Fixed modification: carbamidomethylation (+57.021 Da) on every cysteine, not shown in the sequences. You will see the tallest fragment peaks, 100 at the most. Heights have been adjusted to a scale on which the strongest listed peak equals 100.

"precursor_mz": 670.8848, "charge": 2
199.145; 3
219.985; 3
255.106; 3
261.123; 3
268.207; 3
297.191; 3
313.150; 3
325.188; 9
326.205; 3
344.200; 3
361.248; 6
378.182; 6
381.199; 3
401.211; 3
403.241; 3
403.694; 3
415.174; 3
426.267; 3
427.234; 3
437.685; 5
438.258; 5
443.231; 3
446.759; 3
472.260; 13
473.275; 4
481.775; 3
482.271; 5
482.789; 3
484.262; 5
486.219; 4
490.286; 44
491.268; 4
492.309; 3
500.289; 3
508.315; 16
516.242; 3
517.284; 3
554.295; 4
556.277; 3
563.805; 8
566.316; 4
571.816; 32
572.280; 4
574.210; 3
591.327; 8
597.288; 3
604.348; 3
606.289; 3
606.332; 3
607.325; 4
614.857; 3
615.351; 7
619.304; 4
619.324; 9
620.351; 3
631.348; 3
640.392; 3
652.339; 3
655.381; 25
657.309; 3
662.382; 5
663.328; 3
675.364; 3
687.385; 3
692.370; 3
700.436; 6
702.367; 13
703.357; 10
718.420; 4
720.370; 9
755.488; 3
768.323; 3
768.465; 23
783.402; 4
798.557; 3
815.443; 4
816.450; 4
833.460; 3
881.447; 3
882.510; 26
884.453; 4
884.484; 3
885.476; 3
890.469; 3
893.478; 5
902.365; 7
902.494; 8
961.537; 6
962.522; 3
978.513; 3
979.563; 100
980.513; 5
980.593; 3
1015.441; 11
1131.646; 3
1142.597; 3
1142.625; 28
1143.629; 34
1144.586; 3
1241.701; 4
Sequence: VVYPNIFFTIK - 99%
Modified residues: none; Error: +0.8 ppm; Matched intensity: 59%; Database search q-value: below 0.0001; Observed mass: 1339.755 Da; Stretches of unproven order: T9-K11
Annotated peaks:
m/z 361.248: y3
m/z 508.315: y4
m/z 655.381: y5
m/z 768.465: y6
m/z 882.510: y7
m/z 979.563: y8
m/z 490.286: y8++
m/z 1142.625: y9
m/z 571.816: y9++
m/z 1241.701: y10
m/z 199.145: b2
m/z 833.460: b7
m/z 980.513: b8
m/z 961.537: y8-H2O
m/z 481.775: y8-NH3++
m/z 344.200: b3-H2O
m/z 556.277: b5-NH3
m/z 815.443: b7-H2O
m/z 962.522: b8-H2O
m/z 662.382: precursor-NH3++
m/z 261.123: int(YP)
m/z 325.188: int(PNI)
m/z 472.260: int(PNIF)
m/z 619.324: int(PNIFF)
m/z 720.370: int(PNIFFT)
m/z 816.450: b7-H2O 13C
m/z 1143.629: y9 13C

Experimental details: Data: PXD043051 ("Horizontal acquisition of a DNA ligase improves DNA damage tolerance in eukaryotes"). The sample was obtained from Adineta vaga. Sample conditions: material: whole animal soluble protein extract. The digestion used trypsin. Acquired on timsTOF Pro.